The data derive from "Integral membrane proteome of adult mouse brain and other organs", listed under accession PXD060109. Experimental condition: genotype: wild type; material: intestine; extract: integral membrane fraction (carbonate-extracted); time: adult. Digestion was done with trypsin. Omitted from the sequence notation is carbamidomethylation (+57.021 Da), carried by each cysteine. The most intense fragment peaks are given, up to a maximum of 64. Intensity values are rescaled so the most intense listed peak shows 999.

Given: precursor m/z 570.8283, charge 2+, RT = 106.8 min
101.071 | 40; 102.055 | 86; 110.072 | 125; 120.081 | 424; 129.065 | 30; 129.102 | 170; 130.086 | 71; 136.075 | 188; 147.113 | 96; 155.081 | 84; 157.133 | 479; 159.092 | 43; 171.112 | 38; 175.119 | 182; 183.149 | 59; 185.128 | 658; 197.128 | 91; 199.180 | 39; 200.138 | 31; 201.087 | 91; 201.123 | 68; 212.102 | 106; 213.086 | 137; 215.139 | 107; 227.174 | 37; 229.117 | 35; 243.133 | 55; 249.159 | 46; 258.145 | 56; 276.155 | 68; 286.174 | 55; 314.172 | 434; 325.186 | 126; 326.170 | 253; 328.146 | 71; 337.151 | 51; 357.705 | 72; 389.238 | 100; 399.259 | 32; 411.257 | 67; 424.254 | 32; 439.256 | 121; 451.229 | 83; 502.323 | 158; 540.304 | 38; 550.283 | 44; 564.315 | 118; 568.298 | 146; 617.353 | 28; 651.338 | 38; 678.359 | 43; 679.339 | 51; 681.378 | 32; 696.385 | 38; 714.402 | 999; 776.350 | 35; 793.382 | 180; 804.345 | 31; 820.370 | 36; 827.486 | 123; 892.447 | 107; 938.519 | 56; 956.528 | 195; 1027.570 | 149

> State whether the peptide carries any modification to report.
No.

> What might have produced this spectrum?
LAEIPDLLEK 99%

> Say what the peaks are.
ion	m/z
immonium E	102.055
y1-H2O	129.102
y1-NH3	130.086
y1	147.113
a2	157.133
b2	185.128
int LL-CO	199.180
int AE	201.087
int DL-CO	201.123
int PD	213.086
int EI-CO	215.139
int LL	227.174
int DL	229.117
int EI	243.133
y2-H2O	258.145
y2	276.155
a3	286.174
b3	314.172
int IPD	326.170
y6²⁺	357.705
y3	389.238
int IPDL	439.256
y4	502.323
int PDLLE	568.298
y5	617.353
y6	714.402
y7	827.486
y8-H2O	938.519
y8	956.528
y9	1027.570

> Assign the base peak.
The m/z 714.402 peak is y6, meaning the last 6 residues (PDLLEK), charge 1+.

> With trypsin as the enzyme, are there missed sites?
No.